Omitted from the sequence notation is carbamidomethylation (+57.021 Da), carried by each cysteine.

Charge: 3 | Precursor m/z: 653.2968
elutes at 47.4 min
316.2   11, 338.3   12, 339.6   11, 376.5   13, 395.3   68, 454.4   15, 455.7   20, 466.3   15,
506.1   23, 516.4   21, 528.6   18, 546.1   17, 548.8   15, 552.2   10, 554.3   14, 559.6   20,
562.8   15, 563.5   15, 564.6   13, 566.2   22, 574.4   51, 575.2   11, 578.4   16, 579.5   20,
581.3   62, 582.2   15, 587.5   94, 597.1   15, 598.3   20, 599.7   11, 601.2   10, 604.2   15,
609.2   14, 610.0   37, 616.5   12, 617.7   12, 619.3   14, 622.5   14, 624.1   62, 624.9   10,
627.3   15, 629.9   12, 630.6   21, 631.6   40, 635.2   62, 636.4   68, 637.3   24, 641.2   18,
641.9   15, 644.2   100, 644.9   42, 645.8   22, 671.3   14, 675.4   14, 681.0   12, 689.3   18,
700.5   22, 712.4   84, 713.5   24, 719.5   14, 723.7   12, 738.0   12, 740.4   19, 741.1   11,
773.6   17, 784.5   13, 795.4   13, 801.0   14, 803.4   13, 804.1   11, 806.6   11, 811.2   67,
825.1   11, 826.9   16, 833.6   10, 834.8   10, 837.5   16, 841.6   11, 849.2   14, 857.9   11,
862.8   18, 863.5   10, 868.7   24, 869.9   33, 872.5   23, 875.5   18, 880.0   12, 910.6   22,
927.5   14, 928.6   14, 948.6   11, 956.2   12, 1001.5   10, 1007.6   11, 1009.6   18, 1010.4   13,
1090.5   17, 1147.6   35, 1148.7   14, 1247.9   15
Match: FSVGSGGTYAYGVMDAGYR (prob. 99%)
Theoretical neutral mass: 1956.8676 Da
Precursor error: +0.5 ppm
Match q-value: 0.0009
Organism: Acanthamoeba castellanii
Neutral mass: 1956.869 Da
Order not shown by the fragments: F1-S2, V3-G4, G6-A10, Y18-R19
Ion assignments: y2 (338.3), y3 (395.3), y4 (466.3), y5 (581.3), y6 (712.4), y8 (868.7), y9^2+ (516.4), y14^2+ (741.1), y15^2+ (784.5), y17^2+ (862.8), b10 (927.5), b11 (1090.5), b11^2+ (546.1), b12 (1147.6), b12^2+ (574.4), b13^2+ (624.1), b17^2+ (811.2), y5 13C (582.2), y6 13C (713.5), b12 13C (1148.7)

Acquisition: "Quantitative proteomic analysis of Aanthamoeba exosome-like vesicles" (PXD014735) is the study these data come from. The sample is from Acanthamoeba castellanii. The study characterises extracellular vesicles released by the free-living amoeba Acanthamoeba castellanii and tests their effects on host cells. Vesicles purified from culture supernatant were profiled by label-free LC-MS/MS proteomics in a single run. Digestion: trypsin. Peptides were fragmented with CID and the spectra were recorded on LTQ Orbitrap. Expect fragment mass errors of up to 0.5 m/z.